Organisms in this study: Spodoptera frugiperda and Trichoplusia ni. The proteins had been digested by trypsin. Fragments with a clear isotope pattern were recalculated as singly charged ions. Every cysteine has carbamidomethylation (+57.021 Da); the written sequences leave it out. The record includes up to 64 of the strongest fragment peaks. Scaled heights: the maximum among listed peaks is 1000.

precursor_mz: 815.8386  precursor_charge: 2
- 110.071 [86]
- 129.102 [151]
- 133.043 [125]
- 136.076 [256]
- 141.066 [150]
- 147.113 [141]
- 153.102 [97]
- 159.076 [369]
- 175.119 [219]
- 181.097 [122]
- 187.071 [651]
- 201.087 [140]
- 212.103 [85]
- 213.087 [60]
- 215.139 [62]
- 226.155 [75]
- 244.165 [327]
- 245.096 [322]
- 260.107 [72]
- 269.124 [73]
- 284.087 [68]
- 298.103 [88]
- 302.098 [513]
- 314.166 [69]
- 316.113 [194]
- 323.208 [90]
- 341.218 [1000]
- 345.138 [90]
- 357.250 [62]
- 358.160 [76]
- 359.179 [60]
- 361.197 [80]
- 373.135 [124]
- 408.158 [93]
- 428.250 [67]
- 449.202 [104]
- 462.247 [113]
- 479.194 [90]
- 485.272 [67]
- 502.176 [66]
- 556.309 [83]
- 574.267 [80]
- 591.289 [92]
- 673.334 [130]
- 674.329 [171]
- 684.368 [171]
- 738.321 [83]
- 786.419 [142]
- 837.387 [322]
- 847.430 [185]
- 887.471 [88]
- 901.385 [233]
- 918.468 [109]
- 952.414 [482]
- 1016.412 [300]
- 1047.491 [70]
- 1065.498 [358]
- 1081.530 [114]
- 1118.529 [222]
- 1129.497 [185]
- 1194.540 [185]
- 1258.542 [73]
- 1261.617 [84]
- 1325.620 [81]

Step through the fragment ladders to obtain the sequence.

The precursor is at m/z 815.8386, its charge is 2+, and its neutral mass is 1629.663 Da.

y ladder from the C-terminus, baseline water + proton = 19.018:
y1 175.119: +156.101 = R
y2 361.197: +186.078 = W
y3 462.247: +101.050 = T
y4 591.289: +129.042 = E
y5 738.321: +147.032 = M(+15.99)
y6 901.385: +163.064 = Y
y7 1016.412: +115.027 = D
y8 1129.497: +113.085 = L/I
y9 1258.542: +129.045 = E
Final y -> MH+: 372.13 = a gap that this step does not resolve

Take a proton (1.007) as the start and read the b series from the N-terminus:
b 187.071: +186.064 = a gap consistent with W, or A + D, or E + G
b 302.098: +115.027 = D
b 373.135: +71.037 = A
b 502.176: +129.041 = E

Reading, N- to C-terminus: <186.064>DAELDYM[Oxidation]ETWR (unresolved stretches are given as masses). Each L may be isoleucine.

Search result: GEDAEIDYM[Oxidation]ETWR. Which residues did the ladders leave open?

GE weighs 186.064, for the gap of 186.064.
The whole peptide comes to 1629.662 Da, against 1629.663 measured.

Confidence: very high
Identified fragments: 136.08 = Y immonium | 159.08 = a_2 | 175.12 = y_1 | 187.07 = b_2 | 284.09 = b_3-H2O | 298.10 = int. EDA-H2O | 302.10 = b_3 | 316.11 = int. EDA | 345.14 = a_4 | 358.16 = int. EID | 361.20 = y_2 | 373.14 = b_4 | 462.25 = y_3 | 502.18 = b_5 | 574.27 = y_4-NH3 | 591.29 = y_4 | 674.33 = y_5-CH4SO | 738.32 = y_5 | 837.39 = y_6-CH4SO | 901.39 = y_6 | 952.41 = y_7-CH4SO | 1016.41 = y_7 | 1065.50 = y_8-CH4SO | 1129.50 = y_8 | 1194.54 = y_9-CH4SO | 1258.54 = y_9